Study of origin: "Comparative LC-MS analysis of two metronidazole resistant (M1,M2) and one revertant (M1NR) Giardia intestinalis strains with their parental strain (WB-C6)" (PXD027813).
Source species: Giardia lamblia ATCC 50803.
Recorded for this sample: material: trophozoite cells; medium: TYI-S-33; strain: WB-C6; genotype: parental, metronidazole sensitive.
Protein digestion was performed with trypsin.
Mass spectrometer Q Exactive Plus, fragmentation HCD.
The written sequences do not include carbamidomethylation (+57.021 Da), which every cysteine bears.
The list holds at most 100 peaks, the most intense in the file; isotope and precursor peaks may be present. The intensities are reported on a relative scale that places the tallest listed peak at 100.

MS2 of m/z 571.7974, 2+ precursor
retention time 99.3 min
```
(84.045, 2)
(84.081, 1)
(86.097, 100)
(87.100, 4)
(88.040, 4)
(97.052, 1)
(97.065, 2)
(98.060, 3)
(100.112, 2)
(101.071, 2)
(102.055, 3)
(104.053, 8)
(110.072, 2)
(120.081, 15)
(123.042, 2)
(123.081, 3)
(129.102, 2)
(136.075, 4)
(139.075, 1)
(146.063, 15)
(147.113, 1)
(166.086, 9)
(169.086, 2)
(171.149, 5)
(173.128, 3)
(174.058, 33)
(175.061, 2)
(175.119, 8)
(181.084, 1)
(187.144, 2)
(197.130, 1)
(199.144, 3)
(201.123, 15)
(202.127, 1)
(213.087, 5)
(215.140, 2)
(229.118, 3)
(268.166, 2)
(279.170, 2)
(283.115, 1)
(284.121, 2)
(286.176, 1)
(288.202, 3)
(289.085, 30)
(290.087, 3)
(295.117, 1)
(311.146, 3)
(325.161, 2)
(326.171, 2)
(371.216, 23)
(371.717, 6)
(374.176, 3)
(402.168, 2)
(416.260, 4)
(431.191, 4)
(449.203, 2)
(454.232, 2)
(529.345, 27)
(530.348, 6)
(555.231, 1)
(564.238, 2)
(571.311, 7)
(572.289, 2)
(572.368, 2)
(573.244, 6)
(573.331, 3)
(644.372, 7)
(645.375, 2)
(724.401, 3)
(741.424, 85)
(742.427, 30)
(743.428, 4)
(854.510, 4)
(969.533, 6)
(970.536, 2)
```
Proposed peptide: [Acetyl]-MDLPDIQLR (0.99)
Modified residues: acetylation on the N-terminus
Elemental formula: C49H83N13O16S
Calculated mass: 1141.5801 Da
Precursor error: +0.1 ppm
Matched intensity: 80%
Cleavages seen: 8 of 8
Protein match: Uncharacterized protein (GL50803_0010882, A8BPD9)
Species: Giardia intestinalis
Neutral mass: 1141.580 Da
Peak identities: 84.045 (imm. Q-NH3), 86.097 (imm. L/I), 87.100 (imm. L/I M+1), 88.040 (imm. D), 101.071 (imm. Q), 104.053 (imm. M), 146.063 (a1), 174.058 (b1), 175.061 (b1 M+1), 175.119 (y1), 201.123 (internal DL-CO), 202.127 (internal DL-CO M+1), 213.087 (internal PD), 229.118 (internal DL), 288.202 (y2), 289.085 (b2), 290.087 (b2 M+1), 326.171 (internal DLP), 371.216 (y6(2+)), 371.717 (y6(2+) M+1), 374.176 (a3), 402.168 (b3), 416.260 (y3), 454.232 (internal PDIQ), 529.345 (y4), 530.348 (y4 M+1), 644.372 (y5), 645.375 (y5 M+1), 724.401 (y6-NH3), 741.424 (y6), 742.427 (y6 M+1), 743.428 (y6 M+2), 854.510 (y7), 969.533 (y8), 970.536 (y8 M+1)